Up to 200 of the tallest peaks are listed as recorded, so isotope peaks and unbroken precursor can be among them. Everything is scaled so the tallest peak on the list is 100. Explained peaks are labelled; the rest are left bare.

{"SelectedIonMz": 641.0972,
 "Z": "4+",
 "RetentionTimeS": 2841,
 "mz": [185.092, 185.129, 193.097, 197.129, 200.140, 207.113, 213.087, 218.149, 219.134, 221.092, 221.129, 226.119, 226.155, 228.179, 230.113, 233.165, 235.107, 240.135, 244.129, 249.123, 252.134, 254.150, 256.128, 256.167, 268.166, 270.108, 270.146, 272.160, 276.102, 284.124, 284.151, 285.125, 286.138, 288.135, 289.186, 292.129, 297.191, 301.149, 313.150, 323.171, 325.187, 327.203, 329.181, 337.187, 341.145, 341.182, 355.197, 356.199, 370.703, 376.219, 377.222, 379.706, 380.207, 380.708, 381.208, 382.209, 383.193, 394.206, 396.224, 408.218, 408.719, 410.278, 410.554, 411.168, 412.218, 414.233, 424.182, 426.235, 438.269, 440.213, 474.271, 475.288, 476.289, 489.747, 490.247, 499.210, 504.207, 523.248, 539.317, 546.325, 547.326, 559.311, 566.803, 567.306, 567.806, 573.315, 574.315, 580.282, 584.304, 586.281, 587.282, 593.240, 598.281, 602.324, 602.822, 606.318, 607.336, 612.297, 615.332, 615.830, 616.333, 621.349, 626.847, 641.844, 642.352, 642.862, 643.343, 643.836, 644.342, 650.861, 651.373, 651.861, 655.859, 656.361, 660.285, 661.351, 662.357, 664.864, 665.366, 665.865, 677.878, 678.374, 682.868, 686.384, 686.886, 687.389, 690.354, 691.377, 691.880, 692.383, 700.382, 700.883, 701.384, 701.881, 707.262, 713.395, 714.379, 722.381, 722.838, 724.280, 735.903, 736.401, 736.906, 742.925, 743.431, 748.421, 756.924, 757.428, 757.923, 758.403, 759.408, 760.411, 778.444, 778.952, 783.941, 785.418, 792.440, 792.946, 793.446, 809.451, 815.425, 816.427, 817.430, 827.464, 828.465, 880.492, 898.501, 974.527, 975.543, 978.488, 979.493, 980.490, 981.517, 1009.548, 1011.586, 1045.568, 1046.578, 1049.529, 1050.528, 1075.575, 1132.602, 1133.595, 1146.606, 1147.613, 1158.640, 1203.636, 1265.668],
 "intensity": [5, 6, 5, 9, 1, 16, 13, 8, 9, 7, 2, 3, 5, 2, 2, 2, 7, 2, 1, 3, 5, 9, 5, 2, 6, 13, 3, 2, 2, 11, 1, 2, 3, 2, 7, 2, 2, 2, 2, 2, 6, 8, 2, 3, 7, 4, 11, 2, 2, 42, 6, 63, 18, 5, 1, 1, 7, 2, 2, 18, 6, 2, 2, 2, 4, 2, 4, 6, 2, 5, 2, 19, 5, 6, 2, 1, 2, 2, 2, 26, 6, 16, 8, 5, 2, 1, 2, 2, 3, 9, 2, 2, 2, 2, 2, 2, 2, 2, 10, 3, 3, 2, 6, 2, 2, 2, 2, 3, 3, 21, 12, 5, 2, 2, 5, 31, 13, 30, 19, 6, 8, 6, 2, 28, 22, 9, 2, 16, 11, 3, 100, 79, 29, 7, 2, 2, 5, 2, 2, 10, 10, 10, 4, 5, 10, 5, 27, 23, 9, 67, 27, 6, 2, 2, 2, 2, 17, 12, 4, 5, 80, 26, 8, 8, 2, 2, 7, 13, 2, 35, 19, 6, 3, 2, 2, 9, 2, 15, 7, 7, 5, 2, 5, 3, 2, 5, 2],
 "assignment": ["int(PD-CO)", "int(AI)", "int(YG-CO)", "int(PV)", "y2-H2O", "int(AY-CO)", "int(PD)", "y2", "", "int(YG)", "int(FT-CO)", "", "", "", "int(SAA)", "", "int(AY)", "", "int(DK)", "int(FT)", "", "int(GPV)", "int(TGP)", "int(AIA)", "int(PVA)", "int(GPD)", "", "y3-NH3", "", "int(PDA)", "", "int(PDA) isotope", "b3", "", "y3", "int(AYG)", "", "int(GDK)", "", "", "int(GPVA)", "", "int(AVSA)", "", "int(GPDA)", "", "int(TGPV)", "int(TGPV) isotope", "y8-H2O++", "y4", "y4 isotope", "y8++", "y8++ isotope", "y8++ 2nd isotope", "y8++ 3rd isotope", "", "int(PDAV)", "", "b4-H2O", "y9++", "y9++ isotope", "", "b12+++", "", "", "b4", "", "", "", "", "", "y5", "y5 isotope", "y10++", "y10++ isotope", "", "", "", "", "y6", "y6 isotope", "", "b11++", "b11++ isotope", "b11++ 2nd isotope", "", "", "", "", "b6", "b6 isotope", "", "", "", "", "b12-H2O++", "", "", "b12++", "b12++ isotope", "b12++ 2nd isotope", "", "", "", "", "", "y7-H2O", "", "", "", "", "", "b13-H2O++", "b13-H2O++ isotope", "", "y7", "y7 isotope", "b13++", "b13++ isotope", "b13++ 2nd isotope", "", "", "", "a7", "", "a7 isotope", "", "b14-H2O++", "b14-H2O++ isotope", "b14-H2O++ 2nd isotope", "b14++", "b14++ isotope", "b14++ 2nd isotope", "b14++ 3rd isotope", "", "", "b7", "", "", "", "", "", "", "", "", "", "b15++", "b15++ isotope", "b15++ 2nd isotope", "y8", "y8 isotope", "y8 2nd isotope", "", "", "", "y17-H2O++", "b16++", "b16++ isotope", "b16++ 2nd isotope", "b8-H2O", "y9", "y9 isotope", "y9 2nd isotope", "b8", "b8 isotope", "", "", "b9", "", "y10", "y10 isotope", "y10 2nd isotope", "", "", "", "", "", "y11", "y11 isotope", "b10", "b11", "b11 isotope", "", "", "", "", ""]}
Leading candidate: LGDKGDKLFTGPVAIAYGPDAVSAAK
Confidence: 99%
PTMs: none
Matched intensity: 79%
Bonds covered: 21 of 25
Protein's organism: Caulobacter vibrioides

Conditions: Sample from Caulobacter vibrioides. The protease here was trypsin. Fragmentation was carried out by HCD, with Q Exactive Plus as the instrument.